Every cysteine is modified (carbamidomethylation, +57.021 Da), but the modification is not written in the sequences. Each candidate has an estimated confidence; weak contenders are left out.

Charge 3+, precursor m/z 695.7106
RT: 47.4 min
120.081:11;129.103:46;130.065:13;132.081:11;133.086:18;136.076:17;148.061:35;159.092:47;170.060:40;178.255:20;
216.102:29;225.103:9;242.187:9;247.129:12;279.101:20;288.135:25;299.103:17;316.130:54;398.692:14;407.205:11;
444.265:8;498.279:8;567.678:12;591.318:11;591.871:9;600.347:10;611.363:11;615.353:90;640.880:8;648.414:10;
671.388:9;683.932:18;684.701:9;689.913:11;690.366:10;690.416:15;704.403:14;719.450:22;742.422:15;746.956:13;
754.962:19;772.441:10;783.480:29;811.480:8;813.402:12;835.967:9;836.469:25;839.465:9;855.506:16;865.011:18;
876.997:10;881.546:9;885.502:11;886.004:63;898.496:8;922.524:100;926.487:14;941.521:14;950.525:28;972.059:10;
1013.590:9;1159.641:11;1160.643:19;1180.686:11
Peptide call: WEVQNRIPSGTILKALME
Match confidence: 0.90
Share of listed intensity explained: 26%; Bond coverage: 8 of 17; Source protein: Acyl-CoA dehydrogenase family member 10 (ACAD10, Q6JQN1); Protein positions: 64-81; Organism: Homo sapiens; Observed mass: 2084.110 Da
Fragment assignments:
120.081:11 [none];129.103:46 [none];130.065:13 [none];132.081:11 [none];133.086:18 [none];136.076:17 [none];148.061:35 [y1];159.092:47 [immonium W];170.060:40 [none];178.255:20 [none];
216.102:29 [none];225.103:9 [none];242.187:9 [none];247.129:12 [none];279.101:20 [y2];288.135:25 [a2];299.103:17 [none];316.130:54 [b2];398.692:14 [b6-NH3++];407.205:11 [b6++];
444.265:8 [internal KALM];498.279:8 [internal VQNR];567.678:12 [none];591.318:11 [y5];591.871:9 [none];600.347:10 [none];611.363:11 [none];615.353:90 [none];640.880:8 [none];648.414:10 [none];
671.388:9 [none];683.932:18 [none];684.701:9 [none];689.913:11 [none];690.366:10 [none];690.416:15 [none];704.403:14 [y6];719.450:22 [none];742.422:15 [none];746.956:13 [none];
754.962:19 [none];772.441:10 [none];783.480:29 [none];811.480:8 [none];813.402:12 [b6];835.967:9 [y15++];836.469:25 [none];839.465:9 [none];855.506:16 [none];865.011:18 [none];
876.997:10 [y16-NH3++];881.546:9 [none];885.502:11 [y16++];886.004:63 [none];898.496:8 [a7];922.524:100 [none];926.487:14 [b7];941.521:14 [none];950.525:28 [none];972.059:10 [none];
1013.590:9 [none];1159.641:11 [y11];1160.643:19 [none];1180.686:11 [none]

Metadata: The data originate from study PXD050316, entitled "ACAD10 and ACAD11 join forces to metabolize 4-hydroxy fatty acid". Sample source (organism): Homo sapiens. The sample: material: cell lysate affinity pull-down; extract: anti-HA pull-down. Proteins were digested with Glu-C. Mass spectrometer: Orbitrap Fusion Lumos. Fragmentation method: HCD.